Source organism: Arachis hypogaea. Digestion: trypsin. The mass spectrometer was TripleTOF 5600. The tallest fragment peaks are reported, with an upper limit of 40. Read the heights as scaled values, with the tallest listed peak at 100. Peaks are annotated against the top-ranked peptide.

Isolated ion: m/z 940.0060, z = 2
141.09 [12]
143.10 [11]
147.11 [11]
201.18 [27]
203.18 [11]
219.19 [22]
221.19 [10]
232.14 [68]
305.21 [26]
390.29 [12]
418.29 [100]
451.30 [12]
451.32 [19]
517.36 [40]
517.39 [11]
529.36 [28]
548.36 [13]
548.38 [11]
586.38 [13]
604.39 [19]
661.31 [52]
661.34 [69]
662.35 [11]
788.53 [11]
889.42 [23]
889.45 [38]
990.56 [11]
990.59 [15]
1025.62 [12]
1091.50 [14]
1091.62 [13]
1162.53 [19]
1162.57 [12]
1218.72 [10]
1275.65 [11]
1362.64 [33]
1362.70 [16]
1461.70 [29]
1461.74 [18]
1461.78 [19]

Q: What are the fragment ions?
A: 232.14 y2, 305.21 tag ion, 418.29 b1, 517.36 b2, 586.38 b3-H2O, 604.39 b3, 661.34 y7, 788.53 b5, 889.45 y9, 990.59 b7, 1091.50 y11, 1162.53 y12, 1362.64 y14, 1461.70 y15

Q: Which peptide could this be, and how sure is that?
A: (+304.21)-LVSIASDIN(+0.98)GSLGDGR (near certain)

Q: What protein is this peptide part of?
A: E1 ubiquitin-activating enzyme (Ahy_A07g032472, A0A445C6Y4), residues 491 to 506.

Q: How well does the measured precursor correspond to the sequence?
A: The calculated m/z is 940.0073, so the error is -1.4 ppm.

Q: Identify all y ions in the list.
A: y2, y7, y9, y11, y12, y14 and y15.

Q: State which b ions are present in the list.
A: b1, b2, b3, b5 and b7.